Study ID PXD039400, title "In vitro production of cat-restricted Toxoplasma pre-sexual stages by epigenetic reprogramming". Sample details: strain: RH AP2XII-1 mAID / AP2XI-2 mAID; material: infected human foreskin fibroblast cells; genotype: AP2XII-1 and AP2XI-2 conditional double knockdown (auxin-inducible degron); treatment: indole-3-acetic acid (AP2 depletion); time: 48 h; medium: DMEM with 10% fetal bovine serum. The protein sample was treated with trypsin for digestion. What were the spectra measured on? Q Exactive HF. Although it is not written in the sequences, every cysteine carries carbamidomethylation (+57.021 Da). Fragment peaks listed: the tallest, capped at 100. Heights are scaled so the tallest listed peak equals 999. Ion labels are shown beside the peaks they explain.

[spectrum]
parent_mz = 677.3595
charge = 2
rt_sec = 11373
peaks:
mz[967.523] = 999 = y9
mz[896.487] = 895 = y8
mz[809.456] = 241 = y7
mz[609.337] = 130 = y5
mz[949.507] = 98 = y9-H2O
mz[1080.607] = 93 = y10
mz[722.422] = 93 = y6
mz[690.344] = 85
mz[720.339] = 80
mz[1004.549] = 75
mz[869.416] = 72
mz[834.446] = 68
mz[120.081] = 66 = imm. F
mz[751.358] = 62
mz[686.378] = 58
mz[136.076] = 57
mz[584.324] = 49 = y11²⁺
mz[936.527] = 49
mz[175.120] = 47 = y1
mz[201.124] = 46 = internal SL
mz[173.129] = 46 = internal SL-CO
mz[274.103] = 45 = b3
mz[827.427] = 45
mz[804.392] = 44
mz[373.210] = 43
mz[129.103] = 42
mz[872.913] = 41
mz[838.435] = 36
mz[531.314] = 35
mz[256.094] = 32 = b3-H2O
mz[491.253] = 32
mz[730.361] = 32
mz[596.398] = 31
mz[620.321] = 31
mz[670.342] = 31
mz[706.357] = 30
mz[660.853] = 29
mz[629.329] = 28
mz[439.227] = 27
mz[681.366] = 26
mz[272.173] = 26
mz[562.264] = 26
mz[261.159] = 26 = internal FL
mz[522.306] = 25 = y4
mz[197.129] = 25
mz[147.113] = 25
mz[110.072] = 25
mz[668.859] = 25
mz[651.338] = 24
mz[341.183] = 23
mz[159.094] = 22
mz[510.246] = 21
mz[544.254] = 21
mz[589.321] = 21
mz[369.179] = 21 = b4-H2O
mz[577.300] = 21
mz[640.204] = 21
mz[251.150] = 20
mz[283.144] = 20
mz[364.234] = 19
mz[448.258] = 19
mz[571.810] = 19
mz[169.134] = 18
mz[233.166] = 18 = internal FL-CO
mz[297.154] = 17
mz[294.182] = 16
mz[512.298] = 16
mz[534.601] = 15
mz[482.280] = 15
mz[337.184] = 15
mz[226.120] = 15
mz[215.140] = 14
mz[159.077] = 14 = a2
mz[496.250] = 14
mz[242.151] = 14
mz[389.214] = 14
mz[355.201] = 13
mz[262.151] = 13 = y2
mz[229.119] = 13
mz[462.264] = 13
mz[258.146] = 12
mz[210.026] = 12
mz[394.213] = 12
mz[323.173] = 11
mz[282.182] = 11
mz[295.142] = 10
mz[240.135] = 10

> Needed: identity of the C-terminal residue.
It is arginine (R).

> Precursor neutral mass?
The m/z less the proton mass (1.00728), all multiplied by 2, is 1352.704 Da.

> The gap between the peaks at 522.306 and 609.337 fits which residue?
The peaks are 87.031 apart, matching serine (S) with residue mass 87.032.

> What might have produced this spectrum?
- GESLASSLSFLSR (very high)

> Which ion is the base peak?
The ion y9 gives the peak at m/z 967.523; it corresponds to the last 9 residues (ASSLSFLSR), charge 1+.

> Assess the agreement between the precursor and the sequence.
With a calculated m/z of 677.3541, the error comes to +8.0 ppm.